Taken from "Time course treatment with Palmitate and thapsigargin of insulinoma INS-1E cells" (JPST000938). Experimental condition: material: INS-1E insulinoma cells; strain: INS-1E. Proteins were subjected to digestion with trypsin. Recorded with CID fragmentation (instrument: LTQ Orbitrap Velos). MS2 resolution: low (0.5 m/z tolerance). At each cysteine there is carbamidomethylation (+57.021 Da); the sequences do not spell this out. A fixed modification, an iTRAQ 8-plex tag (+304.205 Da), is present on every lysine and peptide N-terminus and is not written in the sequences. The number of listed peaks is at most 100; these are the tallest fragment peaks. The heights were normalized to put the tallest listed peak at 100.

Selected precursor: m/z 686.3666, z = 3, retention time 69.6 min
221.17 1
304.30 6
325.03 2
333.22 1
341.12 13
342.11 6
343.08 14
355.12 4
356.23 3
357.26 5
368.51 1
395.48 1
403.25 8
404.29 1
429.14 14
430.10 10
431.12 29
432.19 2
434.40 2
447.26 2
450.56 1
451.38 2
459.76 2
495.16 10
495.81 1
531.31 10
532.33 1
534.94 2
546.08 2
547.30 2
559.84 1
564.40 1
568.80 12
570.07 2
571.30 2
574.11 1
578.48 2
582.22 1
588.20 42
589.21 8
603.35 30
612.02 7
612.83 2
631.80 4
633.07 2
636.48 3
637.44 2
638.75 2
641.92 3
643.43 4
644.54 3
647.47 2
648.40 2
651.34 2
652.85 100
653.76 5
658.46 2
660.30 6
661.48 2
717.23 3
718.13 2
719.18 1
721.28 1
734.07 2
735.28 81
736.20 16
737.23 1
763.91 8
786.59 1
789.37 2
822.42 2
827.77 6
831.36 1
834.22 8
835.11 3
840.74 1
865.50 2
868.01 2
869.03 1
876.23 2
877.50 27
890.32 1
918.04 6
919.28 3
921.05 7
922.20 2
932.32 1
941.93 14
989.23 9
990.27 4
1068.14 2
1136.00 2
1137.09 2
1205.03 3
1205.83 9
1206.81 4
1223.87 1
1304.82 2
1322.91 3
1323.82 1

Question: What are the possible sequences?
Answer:
#1 ELLEEAFSVFGQVER, 0.99

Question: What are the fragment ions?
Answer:
ion	m/z
y3 +VER	403.25
y4 +Q	531.31
y5 +G	588.20
y6 +F	735.28
y7 +V	834.22
b3 +ELL	660.30
b6 +EEA	989.23
b6^2+	495.16
b7^2+ +F	568.80
b11^2+	763.91
b12^2+ +Q	827.77
b13^2+ +V	877.50
b14^2+ +E	941.93
y6-18	717.23
b8-18^2+	603.35
b9-18^2+	652.85
y3 isotope	404.29
y4 isotope	532.33
y5 isotope	589.21
b3 isotope	661.48
y6 isotope	736.20
y7 isotope	835.11
b6 isotope	990.27

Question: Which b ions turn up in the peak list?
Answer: b3, b6, b7, b11, b12, b13 and b14.